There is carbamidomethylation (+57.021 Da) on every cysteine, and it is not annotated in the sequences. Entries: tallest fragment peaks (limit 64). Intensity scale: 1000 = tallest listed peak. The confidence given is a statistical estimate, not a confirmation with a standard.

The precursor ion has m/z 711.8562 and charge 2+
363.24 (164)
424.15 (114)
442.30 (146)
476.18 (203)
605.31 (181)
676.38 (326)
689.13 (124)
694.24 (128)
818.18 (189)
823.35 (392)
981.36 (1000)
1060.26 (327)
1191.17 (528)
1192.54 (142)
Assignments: 363.24 -> y3 | 476.18 -> y4 | 605.31 -> y5 | 676.38 -> y6 | 823.35 -> y7 | 981.36 -> y9 | 442.30 -> b5 | 818.18 -> b9 | 1060.26 -> b11 | 424.15 -> b5-H2O
Ranked matches: {"GGDLVSAFAELMGR": "very strong, 99%"}
PTMs: none | Elemental formula: C61H99N17O20S | Calculated monoisotopic mass: 1421.6973 Da | Matched intensity: 77% | Backbone bonds with an ion: 6 of 13 | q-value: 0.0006 | Protein's organism: Oryza sativa | Order taken from the database: G1-V5, S6-A7, M12-R14

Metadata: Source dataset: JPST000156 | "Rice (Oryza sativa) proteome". Sample: Oryza sativa. Conditions of this sample: material: undifferentiated cultured cells; extract: tryptic digest. Proteins were proteolysed with trypsin. The experiment used LTQ Orbitrap as its mass spectrometer. Fragment tolerance: 0.5 m/z.